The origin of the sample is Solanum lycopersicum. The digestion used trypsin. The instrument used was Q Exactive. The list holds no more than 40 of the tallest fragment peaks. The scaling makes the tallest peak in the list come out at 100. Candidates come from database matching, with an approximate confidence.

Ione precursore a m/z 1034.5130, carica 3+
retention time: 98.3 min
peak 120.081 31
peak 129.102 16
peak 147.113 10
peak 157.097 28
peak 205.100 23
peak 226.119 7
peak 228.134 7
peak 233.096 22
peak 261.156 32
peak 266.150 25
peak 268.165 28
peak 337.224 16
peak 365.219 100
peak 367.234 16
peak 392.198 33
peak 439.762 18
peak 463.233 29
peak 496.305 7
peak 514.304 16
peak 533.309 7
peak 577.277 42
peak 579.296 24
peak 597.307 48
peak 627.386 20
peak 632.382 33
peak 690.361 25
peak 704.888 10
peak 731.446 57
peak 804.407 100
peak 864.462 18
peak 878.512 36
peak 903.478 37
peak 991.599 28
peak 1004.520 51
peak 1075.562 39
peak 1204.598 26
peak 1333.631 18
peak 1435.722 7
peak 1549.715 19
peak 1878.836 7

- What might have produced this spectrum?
  TMPPAVPAVVFLSGGQSEEEATVNLNAMNK [0.99]

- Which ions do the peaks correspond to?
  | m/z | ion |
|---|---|
| 120.081 | imm(F) |
| 129.102 | y1-H2O |
| 147.113 | y1 |
| 205.100 | a2 |
| 228.134 | internal NL |
| 233.096 | b2 |
| 261.156 | y2 |
| 266.150 | internal PPA |
| 268.165 | internal PAV |
| 365.219 | internal PPAV |
| 367.234 | internal VPAV |
| 392.198 | y3 |
| 463.233 | y4 |
| 514.304 | internal PAVVF |
| 533.309 | internal PPAVPA |
| 577.277 | y5 |
| 579.296 | b6-H2O |
| 597.307 | b6 |
| 627.386 | internal PAVVFL |
| 690.361 | y6 |
| 804.407 | y7 |
| 864.462 | b9 |
| 903.478 | y8 |
| 1004.520 | y9 |
| 1075.562 | y10 |
| 1204.598 | y11 |
| 1333.631 | y12 |
| 1549.715 | y14 |
| 1878.836 | y18 |

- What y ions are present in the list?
  y1, y2, y3, y4, y5, y6, y7, y8, y9, y10, y11, y12, y14 and y18.